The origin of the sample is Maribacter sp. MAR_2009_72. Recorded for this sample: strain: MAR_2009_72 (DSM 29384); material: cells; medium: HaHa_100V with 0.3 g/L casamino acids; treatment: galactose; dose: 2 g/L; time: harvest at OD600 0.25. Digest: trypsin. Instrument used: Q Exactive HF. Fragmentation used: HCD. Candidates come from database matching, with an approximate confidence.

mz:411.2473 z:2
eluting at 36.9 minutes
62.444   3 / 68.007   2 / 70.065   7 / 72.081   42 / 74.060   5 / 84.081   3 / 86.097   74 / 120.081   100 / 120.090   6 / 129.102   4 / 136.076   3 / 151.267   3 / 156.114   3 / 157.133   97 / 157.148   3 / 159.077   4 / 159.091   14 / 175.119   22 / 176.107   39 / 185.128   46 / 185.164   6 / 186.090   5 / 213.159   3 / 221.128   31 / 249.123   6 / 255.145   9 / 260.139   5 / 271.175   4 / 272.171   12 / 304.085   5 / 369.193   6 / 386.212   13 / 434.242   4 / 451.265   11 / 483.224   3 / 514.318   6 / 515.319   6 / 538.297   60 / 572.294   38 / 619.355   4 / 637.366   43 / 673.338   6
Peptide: ALVSYIR
Assignment confidence: 95%
Modifications: none; Molecular formula: C38H64N10O10; Calculated mass: 820.4807 Da; Residues the ladder does not order: A1-L2, Y5-I6
Fragment matches: V immonium = 72.081, L/I immonium = 86.097, Y immonium = 136.076, a2+ = 157.133, y1+ = 175.119, b2+ = 185.128, internal LV-CO = 185.164, internal LV = 213.159, y2-NH3+ = 271.175, y3-NH3+ = 434.242, y3+ = 451.265, y4+ = 538.297, y5-H2O+ = 619.355, y5+ = 637.366